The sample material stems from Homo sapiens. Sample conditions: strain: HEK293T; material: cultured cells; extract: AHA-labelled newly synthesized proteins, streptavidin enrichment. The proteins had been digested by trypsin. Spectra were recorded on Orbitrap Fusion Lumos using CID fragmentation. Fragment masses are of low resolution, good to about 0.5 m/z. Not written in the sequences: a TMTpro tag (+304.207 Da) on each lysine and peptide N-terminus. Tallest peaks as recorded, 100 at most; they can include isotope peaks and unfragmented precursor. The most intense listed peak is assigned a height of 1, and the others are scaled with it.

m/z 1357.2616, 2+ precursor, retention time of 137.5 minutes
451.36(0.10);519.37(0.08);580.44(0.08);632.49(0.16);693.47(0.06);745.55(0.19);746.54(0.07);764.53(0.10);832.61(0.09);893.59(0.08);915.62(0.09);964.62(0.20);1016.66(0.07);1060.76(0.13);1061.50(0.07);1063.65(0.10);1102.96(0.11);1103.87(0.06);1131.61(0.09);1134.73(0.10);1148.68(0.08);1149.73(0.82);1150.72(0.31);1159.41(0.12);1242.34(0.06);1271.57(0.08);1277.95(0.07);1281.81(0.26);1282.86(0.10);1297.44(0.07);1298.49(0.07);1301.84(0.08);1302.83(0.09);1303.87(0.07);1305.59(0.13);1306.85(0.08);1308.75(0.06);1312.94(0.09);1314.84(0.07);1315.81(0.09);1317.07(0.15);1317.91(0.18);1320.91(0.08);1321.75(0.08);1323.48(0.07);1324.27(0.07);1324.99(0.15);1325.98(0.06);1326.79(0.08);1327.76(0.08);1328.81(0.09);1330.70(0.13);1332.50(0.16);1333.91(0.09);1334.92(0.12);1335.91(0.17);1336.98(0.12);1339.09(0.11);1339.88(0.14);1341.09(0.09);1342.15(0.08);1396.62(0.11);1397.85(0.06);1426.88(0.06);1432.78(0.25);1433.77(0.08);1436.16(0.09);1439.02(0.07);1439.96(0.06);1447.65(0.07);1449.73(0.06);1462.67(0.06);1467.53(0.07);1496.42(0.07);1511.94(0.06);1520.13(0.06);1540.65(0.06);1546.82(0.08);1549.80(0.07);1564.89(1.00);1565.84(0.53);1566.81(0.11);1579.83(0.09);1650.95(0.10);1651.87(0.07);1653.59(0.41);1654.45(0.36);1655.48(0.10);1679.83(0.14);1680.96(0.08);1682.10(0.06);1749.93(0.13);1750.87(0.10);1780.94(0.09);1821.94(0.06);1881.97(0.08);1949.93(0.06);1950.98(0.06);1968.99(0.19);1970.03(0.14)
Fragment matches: 451.36 y1 +K | 580.44 y2 +E | 693.47 y3 +L | 764.53 y4 +A | 893.59 y5 +E | 964.62 y6 +A | 1063.65 y7 +V | 1134.73 y8 +A | 1281.81 y9 +F | 1564.89 y12 +PAD | 1679.83 y13 +D | 1780.94 y14 +T | 1881.97 y15 +T | 1968.99 y16 +S | 519.37 b2 +TI | 632.49 b3 +L | 745.55 b4 +L | 832.61 b5 +S | 1149.73 b8 +TTD | 1317.91 b10 +PA | 1432.78 b11 +D | 1579.83 b12 +F | 1650.95 b13 +A | 1749.93 b14 +V | 1949.93 b16 +AE | 1546.82 y12-H2O | 915.62 b6-H2O | 1016.66 b7-H2O | 1131.61 b8-H2O | 1150.72 b8 isotope | 1282.86 y9 isotope | 1433.77 b11 isotope | 1565.84 y12 isotope | 1651.87 b13 isotope | 1680.96 y13 isotope | 1750.87 b14 isotope | 1970.03 y16 isotope
Ranked matches:
- TILLSTTDPADFAVAEALEK | 99%
Modified residues: only the fixed ones | Chemical formula: C110[13C]14H203N23[15N]4O39 | Error: +0.1 ppm | Cleavages seen: 17 of 19 | Protein match: Afadin (AFDN, P55196) | Taxon: Homo sapiens | Residues whose order the peaks leave open: T1-I2, P9-A10